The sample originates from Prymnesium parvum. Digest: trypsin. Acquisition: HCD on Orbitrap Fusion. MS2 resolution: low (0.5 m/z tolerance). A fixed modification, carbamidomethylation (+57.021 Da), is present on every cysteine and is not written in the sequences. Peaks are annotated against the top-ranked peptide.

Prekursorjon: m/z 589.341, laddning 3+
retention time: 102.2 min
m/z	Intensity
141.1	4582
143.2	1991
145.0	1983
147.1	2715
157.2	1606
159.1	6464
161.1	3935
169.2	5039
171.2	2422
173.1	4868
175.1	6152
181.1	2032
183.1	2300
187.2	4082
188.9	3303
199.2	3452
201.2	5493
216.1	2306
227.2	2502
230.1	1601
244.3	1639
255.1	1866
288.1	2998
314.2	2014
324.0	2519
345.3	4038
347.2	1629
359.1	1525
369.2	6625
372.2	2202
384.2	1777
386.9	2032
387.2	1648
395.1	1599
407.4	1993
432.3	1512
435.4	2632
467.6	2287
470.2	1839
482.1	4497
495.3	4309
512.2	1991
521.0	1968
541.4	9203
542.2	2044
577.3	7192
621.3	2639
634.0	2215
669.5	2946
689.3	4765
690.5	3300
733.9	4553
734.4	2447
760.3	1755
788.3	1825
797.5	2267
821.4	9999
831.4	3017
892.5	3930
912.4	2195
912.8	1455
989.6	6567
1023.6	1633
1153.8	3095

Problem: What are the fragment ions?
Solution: 157.2 [y1-H2O], 159.1 [a2], 169.2 [b2-H2O], 173.1 [y3++], 175.1 [y1], 187.2 [b2], 288.1 [y2], 345.3 [y3], 387.2 [b4], 521.0 [y9++], 541.4 [y5], 542.2 [y5 M+1], 577.3 [y10++], 634.0 [y11++], 669.5 [y6], 733.9 [y13++], 797.5 [y7], 912.4 [y8], 1153.8 [y10]

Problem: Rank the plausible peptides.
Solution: DALSLLLQDQKPVGLR (confidence 0.99)

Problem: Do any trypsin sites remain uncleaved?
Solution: No.